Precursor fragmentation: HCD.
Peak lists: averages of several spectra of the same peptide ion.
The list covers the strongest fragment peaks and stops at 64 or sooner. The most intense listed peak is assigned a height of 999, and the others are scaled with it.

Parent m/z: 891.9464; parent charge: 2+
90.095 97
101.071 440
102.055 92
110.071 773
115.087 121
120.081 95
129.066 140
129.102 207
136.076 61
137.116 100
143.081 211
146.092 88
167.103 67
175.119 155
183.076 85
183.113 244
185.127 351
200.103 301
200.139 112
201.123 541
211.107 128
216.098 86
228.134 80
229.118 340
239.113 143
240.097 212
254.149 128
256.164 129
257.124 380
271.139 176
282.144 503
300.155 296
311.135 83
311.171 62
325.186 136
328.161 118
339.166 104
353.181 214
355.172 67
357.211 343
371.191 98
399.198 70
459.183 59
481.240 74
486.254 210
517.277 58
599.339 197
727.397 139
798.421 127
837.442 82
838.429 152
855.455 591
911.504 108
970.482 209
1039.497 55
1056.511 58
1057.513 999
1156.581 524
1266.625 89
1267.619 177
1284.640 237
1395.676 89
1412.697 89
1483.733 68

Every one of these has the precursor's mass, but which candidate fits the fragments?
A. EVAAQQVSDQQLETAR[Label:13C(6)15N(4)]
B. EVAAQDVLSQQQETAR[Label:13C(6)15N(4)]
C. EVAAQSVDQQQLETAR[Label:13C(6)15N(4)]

Candidate A. The matched b and y ions number 16 for A, 10 for B and 14 for C.

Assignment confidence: 99%
Explained peaks:
185.127: y_1
256.164: y_2
357.211: y_3
486.254: y_4
599.339: y_5
727.397: y_6
855.455: y_7
970.482: y_8
1057.513: y_9
1156.581: y_10
1284.640: y_11
1412.697: y_12
1483.733: y_13
229.118: b_2
300.155: b_3
371.191: b_4
837.442: y_7-H2O
838.429: y_7-NH3
1266.625: y_11-H2O
1267.619: y_11-NH3
1395.676: y_12-NH3
211.107: b_2-H2O
282.144: b_3-H2O
353.181: b_4-H2O
481.240: b_5-H2O
102.055: a_1
201.123: a_2
115.087: internal AA-CO
143.081: internal AA
200.103: internal AQ
200.139: internal QV-CO
228.134: internal QV
257.124: internal QQ
271.139: internal AAQ
328.161: internal AQQ
399.198: internal AAQQ
459.183: internal SDQQ
101.071: imm(Q)